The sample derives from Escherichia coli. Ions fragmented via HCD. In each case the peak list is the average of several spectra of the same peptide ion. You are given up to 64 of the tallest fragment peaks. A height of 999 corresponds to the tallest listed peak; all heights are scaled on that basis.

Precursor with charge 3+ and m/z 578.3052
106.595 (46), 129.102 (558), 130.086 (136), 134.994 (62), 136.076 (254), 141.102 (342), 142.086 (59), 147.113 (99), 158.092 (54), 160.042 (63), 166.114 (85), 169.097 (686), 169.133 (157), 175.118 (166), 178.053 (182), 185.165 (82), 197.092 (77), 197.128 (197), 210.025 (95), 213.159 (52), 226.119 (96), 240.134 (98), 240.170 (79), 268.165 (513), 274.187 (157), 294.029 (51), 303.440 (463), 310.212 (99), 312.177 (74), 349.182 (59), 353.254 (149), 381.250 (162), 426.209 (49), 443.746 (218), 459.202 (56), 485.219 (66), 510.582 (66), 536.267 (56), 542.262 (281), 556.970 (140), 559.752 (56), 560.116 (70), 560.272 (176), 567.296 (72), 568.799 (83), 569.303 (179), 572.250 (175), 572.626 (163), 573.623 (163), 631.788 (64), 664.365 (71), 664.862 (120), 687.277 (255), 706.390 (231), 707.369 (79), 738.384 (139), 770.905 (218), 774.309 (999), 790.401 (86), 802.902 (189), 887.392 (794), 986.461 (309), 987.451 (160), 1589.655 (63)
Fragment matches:
- 175.118: y1+ +R
- 274.187: y2+ +V
- 443.746: y7++
- 664.862: y11++
- 738.384: y12++ +M(ox)
- 802.902: y13++ +E
- 158.092: y1-NH3+
- 706.390: y12-CH4SO++
- 770.905: y13-CH4SO++
- 240.134: b2-H2O+
- 556.970: precursor-CH4SO+++
- 572.626: precursor-NH3+++
Candidate: KEM(ox)IISEVRNNEVR
P(correct): 90%
Chemical formula: C71H125N23O25S; Theoretical neutral mass: 1731.8938 Da; Share of listed intensity explained: 17%; Backbone bonds with an ion: 6 of 13; Taxon: Escherichia coli; Residues whose order the peaks leave open: I4-E7, V8-E12